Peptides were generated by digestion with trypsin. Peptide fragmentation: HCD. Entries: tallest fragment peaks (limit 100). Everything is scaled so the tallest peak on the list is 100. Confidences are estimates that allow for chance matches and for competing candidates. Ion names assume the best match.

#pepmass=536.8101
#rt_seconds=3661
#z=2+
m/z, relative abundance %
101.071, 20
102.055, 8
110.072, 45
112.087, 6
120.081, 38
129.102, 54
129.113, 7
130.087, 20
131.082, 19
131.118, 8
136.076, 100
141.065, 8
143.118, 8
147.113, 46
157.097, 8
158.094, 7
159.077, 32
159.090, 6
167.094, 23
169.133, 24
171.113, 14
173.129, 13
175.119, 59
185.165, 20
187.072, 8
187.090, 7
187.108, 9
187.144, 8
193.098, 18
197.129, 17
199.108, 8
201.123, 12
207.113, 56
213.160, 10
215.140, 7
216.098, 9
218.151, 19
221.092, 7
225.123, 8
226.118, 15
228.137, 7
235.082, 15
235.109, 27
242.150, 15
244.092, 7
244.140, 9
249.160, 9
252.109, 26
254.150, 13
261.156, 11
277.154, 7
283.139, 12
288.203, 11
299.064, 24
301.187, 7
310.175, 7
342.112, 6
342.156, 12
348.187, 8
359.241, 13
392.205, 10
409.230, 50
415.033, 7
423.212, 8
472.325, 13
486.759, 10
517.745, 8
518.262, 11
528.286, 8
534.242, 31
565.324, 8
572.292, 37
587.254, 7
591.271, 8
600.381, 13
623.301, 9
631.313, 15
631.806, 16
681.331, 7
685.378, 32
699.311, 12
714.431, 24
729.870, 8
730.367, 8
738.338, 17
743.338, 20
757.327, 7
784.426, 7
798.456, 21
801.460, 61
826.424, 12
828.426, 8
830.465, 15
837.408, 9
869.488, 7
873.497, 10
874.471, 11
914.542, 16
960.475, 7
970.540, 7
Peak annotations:
- imm. Q, 101.071
- imm. R-NH3, 112.087
- imm. R, 129.113
- a2, 131.082
- b2-H2O, 141.065
- y1-NH3, 158.094
- b2, 159.077
- y1, 175.119
- b3-H2O, 254.150
- y2, 288.203
- y3, 359.241
- y4, 472.325
- y5, 600.381
- y6, 714.431
- y7-NH3, 784.426
- y7, 801.460
- y8, 914.542
Shortlist:
#1 GTLSNQIAIR (99%)
PTMs: none
Elemental formula: C45H81N15O15
Calculated monoisotopic mass: 1071.6037 Da
Mass error: +1.9 ppm
Intensity explained: 20%
Bond coverage: 8 of 9
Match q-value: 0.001
From protein: low-specificity L-threonine aldolase (CAALFM_CR04880WA, A0A1D8PSW2)
Residues: 70-79
Organism: Candida albicans
Residues whose order the peaks leave open: G1-T2